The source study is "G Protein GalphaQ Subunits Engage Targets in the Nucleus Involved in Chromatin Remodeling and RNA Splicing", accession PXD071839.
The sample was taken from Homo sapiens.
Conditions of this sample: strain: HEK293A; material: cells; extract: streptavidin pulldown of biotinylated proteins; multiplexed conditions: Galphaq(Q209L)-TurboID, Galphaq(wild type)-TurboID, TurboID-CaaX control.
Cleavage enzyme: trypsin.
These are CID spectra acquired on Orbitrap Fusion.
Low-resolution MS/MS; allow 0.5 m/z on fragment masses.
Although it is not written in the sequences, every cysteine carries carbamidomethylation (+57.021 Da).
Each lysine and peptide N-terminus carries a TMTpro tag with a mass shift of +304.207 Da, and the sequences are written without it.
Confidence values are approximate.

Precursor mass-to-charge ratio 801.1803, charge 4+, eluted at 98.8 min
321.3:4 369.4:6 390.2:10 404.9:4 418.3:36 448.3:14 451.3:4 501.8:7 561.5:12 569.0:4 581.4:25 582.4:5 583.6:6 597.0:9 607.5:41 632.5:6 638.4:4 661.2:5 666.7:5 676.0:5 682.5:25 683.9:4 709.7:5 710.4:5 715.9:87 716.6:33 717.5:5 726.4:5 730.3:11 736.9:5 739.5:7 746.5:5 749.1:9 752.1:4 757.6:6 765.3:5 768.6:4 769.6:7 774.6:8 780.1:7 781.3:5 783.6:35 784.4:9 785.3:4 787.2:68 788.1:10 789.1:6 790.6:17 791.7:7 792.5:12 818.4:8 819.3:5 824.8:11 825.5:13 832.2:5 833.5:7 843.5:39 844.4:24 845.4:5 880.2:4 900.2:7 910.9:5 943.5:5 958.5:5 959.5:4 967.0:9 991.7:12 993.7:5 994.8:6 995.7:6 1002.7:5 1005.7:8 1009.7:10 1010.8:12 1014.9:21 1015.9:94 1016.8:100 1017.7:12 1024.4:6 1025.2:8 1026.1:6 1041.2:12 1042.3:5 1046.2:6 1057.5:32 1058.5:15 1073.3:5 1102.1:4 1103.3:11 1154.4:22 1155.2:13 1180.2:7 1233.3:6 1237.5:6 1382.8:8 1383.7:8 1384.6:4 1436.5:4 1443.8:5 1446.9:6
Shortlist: {"KASPEAASTPRDPIDVDLPEEAER": "99%"}
Formula: C125[13C]14H227N33[15N]4O48; Calculated monoisotopic mass: 3200.6810 Da; Precursor error: +3.5 ppm; Bond coverage: 11 of 23; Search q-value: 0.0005; From protein: Protein PML (PML, P29590); Measured neutral mass: 3200.692 Da; Order taken from the database: A2-S3, P4-E5, A7-D12, P13-I14, P19-A22, E23-R24
Identified fragments: 448.3 -> b3^2; 561.5 -> b5^2; 597.0 -> b6^2; 607.5 -> b12^3; 715.9 -> b15^3; 730.3 -> y6; 749.1 -> b16^3 or y13^2; 787.2 -> b17^3; 790.6 -> b2-H2O; 791.7 -> b2-H2O+i; 843.5 -> y7; 844.4 -> y7+i; 958.5 -> y8; 967.0 -> b22^3; 1005.7 -> y18^2; 1015.9 -> b14^2; 1041.2 -> y19^2; 1057.5 -> y9; 1058.5 -> y9+i; 1073.3 -> b15^2; 1154.4 -> y21^2 or y10-H2O; 1180.2 -> b17^2; 1233.3 -> y23^2; 1382.8 -> y12; 1383.7 -> y12+i